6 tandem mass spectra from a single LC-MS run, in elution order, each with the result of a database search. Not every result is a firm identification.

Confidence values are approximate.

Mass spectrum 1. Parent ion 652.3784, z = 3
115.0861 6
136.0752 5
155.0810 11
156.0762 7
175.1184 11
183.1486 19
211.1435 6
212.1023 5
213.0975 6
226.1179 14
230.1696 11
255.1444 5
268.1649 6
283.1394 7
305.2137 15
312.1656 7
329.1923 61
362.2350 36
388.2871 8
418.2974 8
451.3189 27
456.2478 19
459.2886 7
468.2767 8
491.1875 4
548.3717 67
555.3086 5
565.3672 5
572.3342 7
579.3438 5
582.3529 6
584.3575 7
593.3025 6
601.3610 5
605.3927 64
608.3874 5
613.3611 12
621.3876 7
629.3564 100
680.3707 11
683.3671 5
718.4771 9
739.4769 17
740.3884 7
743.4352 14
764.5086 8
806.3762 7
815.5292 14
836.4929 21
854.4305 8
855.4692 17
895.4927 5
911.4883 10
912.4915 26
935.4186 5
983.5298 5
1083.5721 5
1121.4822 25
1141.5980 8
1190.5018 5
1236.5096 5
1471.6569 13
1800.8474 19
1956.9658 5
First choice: (+304.21)-GPP(+15.99)GPQGATGPLGPK(+304.21), probability 90%
Molecular formula: C75[13C]14H145N19[15N]4O25
Intensity explained: 43%
Peak identities:
m/z 268.1649: int(GPL)
m/z 283.1394: int(GPQ)
m/z 305.2137: cleaved tag
m/z 362.2350: b1
m/z 451.3189: y1
m/z 459.2886: b2
m/z 548.3717: y2
m/z 572.3342: b3
m/z 601.3610: a4
m/z 605.3927: y3
m/z 629.3564: b4
m/z 718.4771: y4
m/z 815.5292: y5
m/z 911.4883: b7
m/z 1083.5721: b9

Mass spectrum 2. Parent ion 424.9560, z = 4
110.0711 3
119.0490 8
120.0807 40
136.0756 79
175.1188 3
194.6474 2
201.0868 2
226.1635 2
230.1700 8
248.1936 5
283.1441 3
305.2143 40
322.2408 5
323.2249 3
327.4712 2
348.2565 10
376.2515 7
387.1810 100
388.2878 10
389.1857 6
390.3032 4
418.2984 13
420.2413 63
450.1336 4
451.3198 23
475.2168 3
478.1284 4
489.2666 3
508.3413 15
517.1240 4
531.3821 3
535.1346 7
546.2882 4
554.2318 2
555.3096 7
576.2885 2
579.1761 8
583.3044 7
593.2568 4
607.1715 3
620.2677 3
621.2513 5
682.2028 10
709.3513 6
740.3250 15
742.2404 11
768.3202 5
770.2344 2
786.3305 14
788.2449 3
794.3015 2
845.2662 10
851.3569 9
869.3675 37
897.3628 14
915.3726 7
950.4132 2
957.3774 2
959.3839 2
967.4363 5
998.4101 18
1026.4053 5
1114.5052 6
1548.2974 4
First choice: (+304.21)-DYFEEYGK(+304.21) + a calcium ion in place of two protons (+37.947 Da) (site open), probability 90%
Peak identities:
m/z 120.0807: imm. F
m/z 136.0756: imm. Y
m/z 226.1635: y1^2
m/z 305.2143: cleaved tag
m/z 420.2413: b1
m/z 451.3198: y1
m/z 475.2168: y5-H2O^2
m/z 478.1284: int(YFE(+37.95))
m/z 508.3413: y2
m/z 517.1240: int(E(+37.95)EYG)
m/z 555.3096: a2
m/z 583.3044: b2
m/z 607.1715: int(YFE(+37.95)E)
m/z 869.3675: a4
m/z 897.3628: b4
m/z 950.4132: y5-NH3
m/z 967.4363: y5
m/z 998.4101: a5
m/z 1026.4053: b5
m/z 1114.5052: y6

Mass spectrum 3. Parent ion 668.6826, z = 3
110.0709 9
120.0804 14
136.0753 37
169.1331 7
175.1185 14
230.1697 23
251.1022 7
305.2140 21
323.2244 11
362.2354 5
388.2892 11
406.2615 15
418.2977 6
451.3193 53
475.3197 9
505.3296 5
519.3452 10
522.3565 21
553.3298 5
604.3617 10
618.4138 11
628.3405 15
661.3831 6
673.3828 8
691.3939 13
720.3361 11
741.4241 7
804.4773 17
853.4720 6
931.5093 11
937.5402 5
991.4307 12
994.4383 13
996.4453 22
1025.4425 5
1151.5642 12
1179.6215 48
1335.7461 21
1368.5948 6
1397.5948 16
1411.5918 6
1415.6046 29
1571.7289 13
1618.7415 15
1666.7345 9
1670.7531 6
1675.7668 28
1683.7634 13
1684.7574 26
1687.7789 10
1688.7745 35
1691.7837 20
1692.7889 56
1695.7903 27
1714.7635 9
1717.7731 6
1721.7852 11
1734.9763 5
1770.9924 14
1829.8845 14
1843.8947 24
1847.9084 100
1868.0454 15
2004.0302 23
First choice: not identified

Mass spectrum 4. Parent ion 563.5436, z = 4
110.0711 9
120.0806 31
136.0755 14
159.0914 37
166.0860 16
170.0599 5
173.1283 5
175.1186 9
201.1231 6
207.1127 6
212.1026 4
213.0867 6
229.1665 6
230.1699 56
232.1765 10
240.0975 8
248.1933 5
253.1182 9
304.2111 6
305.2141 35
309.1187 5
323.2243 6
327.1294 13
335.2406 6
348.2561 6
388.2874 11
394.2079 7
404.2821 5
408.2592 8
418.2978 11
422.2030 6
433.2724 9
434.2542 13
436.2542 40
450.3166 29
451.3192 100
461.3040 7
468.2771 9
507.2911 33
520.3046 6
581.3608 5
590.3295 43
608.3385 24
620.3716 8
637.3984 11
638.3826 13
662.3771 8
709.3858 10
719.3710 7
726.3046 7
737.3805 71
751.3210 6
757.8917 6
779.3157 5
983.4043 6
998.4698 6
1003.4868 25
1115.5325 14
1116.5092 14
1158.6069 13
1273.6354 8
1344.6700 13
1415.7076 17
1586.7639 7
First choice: (+304.21)-MATEVAADALGEEWK(+304.21) with a sodium ion in place of a proton (+21.982 Da) (unlocalised), probability 90%
Peak identities:
m/z 159.0914: imm. W
m/z 305.2141: cleaved tag
m/z 408.2592: a1
m/z 436.2542: b1
m/z 451.3192: y1
m/z 507.2911: b2
m/z 590.3295: b3-H2O
m/z 608.3385: b3
m/z 620.3716: y2-NH3
m/z 637.3984: y2
m/z 709.3858: a4
m/z 719.3710: b4-H2O
m/z 737.3805: b4
m/z 757.8917: y11^2
m/z 1115.5325: b8
m/z 1273.6354: y8
m/z 1344.6700: y9
m/z 1415.7076: y10

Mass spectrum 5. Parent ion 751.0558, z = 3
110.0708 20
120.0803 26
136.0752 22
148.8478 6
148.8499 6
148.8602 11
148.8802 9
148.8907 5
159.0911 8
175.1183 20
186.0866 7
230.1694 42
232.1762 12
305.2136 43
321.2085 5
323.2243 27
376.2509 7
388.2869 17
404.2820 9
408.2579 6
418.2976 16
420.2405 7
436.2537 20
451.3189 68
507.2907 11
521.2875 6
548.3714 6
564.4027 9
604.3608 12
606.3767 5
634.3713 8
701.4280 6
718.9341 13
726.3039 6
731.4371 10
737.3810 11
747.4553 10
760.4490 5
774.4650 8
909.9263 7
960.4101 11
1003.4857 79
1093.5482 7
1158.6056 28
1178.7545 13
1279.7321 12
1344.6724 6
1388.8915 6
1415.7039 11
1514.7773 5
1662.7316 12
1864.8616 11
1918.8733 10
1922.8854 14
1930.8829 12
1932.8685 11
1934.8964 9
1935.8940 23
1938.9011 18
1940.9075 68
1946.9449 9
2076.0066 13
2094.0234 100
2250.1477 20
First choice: none found

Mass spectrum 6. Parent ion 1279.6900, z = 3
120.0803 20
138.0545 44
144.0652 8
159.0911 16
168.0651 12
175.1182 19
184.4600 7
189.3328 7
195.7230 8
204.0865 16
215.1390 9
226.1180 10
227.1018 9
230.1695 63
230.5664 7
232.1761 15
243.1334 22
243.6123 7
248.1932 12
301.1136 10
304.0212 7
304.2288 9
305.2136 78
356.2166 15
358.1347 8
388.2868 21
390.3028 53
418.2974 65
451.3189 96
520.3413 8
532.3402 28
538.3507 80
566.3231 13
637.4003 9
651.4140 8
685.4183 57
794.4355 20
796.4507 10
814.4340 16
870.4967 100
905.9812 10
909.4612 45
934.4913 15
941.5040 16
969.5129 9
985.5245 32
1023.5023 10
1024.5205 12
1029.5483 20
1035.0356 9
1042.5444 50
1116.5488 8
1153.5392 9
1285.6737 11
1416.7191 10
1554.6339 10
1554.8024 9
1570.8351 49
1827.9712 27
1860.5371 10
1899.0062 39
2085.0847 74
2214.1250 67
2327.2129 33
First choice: (+304.21)-INFDDNK(+304.21)DGLSAWELIELIGN(+0.98)GQFSK(+304.21), probability 90%
Molecular formula: C155[13C]21H273N35[15N]6O53
Intensity explained: 72%
Peak identities:
m/z 120.0803: imm. F
m/z 159.0911: imm. W
m/z 215.1390: int(EL-CO)
m/z 243.1334: int(EL)
m/z 301.1136: int(N(+0.98)GQ)
m/z 305.2136: cleaved tag
m/z 356.2166: int(ELI)
m/z 358.1347: int(GN(+0.98)GQ)
m/z 390.3028: a1
m/z 418.2974: b1
m/z 451.3189: y1
m/z 520.3413: y2-H2O
m/z 532.3402: b2
m/z 538.3507: y2
m/z 651.4140: a3
m/z 685.4183: y3
m/z 794.4355: b4
m/z 796.4507: y4-NH3
m/z 814.4340: b9^2
m/z 870.4967: y5
m/z 905.9812: b11-NH3^2
m/z 909.4612: b5
m/z 985.5245: y6
m/z 1023.5023: b6
m/z 1042.5444: y7
m/z 1570.8351: b8
m/z 1827.9712: b11
m/z 1899.0062: b12
m/z 2085.0847: b13
m/z 2214.1250: b14
m/z 2327.2129: b15

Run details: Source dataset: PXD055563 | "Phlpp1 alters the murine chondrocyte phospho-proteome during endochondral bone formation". The sample was obtained from Mus musculus. Sample conditions: material: chondrocytes; extract: total protein (unenriched); fraction: 09. enzyme=trypsin. Data were collected on Orbitrap Fusion Lumos.